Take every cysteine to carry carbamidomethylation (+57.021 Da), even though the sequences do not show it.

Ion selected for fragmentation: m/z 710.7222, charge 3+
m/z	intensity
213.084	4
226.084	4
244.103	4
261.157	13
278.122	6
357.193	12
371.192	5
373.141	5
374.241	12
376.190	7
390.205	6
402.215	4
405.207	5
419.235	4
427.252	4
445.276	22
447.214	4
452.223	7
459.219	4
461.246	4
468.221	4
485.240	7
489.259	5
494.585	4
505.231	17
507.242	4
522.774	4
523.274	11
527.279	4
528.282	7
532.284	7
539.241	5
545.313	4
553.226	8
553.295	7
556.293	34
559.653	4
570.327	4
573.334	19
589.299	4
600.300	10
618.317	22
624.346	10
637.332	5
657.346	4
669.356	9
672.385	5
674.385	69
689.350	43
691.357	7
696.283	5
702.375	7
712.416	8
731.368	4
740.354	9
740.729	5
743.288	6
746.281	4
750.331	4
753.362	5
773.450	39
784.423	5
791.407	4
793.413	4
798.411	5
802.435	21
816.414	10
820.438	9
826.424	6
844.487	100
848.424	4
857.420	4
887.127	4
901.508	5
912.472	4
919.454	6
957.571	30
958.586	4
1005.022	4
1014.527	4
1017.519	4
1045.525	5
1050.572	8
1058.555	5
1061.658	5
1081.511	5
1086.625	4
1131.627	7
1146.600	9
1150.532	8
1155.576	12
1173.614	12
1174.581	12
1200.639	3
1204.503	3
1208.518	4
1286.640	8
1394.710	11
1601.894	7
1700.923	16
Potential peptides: {"EVFEIALQNEIAVTQAINK": "high, 99%"}
Mods: none
Formula: C95H156N24O31
Monoisotopic mass: 2129.1368 Da
Precursor error: +3.7 ppm
Backbone bonds with an ion: 15 of 18
Observed mass: 2129.145 Da
Residues the ladder does not order: E1-F3, N18-K19
Assigned peaks: y(2) 261.157, y(3) 374.241, b(3) 376.190, internal FEI 390.205, internal EIAL 427.252, y(4) 445.276, b(4) 505.231, y(5) 573.334, b(5)-H2O 600.300, b(5) 618.317, y(6)-NH3 657.346, y(6) 674.385, b(6) 689.350, y(7) 773.450, b(7)-H2O 784.423, b(7) 802.435, y(8) 844.487, b(8)-H2O 912.472, y(9) 957.571, y(10) 1086.625, b(10)-H2O 1155.576, y(11) 1200.639, b(11) 1286.640

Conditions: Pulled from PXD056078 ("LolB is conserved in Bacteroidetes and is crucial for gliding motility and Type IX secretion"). This sample is of Flavobacterium johnsoniae origin. Enzyme: trypsin. MS used: timsTOF Pro.